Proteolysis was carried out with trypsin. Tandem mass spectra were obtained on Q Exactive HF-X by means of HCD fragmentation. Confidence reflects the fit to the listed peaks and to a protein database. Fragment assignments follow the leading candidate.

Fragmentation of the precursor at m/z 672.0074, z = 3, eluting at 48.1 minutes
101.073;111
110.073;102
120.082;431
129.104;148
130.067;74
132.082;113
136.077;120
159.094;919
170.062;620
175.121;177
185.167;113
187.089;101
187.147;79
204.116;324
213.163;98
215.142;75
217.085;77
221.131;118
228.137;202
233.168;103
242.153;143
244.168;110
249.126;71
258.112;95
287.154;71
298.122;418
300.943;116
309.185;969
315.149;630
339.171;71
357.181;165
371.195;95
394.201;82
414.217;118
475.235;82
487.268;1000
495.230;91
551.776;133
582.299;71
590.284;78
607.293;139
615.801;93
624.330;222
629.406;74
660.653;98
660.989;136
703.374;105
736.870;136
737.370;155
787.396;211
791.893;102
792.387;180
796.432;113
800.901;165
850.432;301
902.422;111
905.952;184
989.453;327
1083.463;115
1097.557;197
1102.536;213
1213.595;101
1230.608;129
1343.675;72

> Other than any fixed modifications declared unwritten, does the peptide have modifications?
No, none.

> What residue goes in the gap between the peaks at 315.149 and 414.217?
The step is 99.068; valine (V) has residue mass 99.068 and matches it.

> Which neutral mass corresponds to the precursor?
Evaluating 3 × (m/z − 1.00728) gives 2013.000 Da.

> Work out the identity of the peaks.
immonium Q	101.073
immonium H	110.073
immonium Y	136.077
immonium W	159.094
y1	175.121
internal QV	228.137
internal LQ	242.153
internal QE	258.112
a2	287.154
b2-NH3	298.122
b2	315.149
internal VQE-H2O	339.171
internal VQE	357.181
internal QEL	371.195
y6^2	394.201
b3	414.217
y4	487.268
y8^2	495.230
y9^2	551.776
y5-NH3	607.293
y10^2	615.801
y5	624.330
y12^2	736.870
y12^2 M+1	737.370
y6	787.396
y13-H2O^2	791.893
y13-NH3^2	792.387
y13^2	800.901
y14^2	850.432
y7	902.422
y15-NH3^2	905.952
y8	989.453
y9	1102.536
y10	1230.608
y11	1343.675

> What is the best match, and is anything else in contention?
WQVQELQLSDYHPSQR
Probability correct: 0.99